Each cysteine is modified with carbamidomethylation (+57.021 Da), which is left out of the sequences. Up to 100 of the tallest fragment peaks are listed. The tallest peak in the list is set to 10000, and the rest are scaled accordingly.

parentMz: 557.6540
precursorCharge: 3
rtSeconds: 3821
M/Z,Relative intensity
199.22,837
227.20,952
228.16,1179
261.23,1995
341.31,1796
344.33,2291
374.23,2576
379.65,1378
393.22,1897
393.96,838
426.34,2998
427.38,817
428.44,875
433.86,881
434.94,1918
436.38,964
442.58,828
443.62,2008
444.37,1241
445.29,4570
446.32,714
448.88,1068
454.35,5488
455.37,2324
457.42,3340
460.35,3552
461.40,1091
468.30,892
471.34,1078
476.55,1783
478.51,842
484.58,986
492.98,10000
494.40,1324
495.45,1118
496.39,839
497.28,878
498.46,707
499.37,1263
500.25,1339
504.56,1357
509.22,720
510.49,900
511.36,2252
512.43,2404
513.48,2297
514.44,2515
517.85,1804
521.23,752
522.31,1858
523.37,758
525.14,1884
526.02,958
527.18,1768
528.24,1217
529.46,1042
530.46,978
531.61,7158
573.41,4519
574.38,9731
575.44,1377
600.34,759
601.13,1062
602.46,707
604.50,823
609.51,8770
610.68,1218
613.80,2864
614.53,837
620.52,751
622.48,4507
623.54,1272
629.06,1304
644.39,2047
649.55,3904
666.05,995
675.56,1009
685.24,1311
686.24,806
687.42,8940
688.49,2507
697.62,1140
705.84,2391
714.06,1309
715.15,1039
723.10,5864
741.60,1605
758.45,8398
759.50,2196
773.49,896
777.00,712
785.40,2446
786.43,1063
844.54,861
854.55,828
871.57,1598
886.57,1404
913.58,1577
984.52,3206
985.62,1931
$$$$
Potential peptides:
1. IINLPAYQALEAINK (very strong)
Elemental formula: C77H127N19O22
Theoretical neutral mass: 1669.9403 Da
Protein match: Retrotransposon hot spot (RHS) protein (TCDM_02054, V5BNA2)
Residues: 170-184
Observed mass: 1669.940 Da
Peak identities:
261.23 → y2 +NK
374.23 → y3 +I
445.29 → y4 +A
574.38 → y5 +E
687.42 → y6 +L
758.45 → y7 +A
379.65 → y7^2
886.57 → y8 +Q
609.51 → y11^2 +PAY
666.05 → y12^2 +L
723.10 → y13^2 +N
227.20 → b2 +II
341.31 → b3 +N
454.35 → b4 +L
622.48 → b6 +PA
785.40 → b7 +Y
393.22 → b7^2
913.58 → b8 +Q
457.42 → b8^2
984.52 → b9 +A
492.98 → b9^2
649.55 → b12^2 +LEA
600.34 → y11-18^2
199.22 → a2
446.32 → y4 13C
455.37 → b4 13C
575.44 → y5 13C
623.54 → b6 13C
688.49 → y6 13C
759.50 → y7 13C
786.43 → b7 13C
985.62 → b9 13C

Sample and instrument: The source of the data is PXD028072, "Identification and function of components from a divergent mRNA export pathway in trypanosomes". The sample material stems from Trypanosoma cruzi Dm28c. The sample: strain: Dm28c; treatment: pull-down bait TcSub2. Digestion of the proteins employed trypsin. These spectra were measured on LTQ Orbitrap XL ETD. Fragment masses are of low resolution, good to about 0.5 m/z.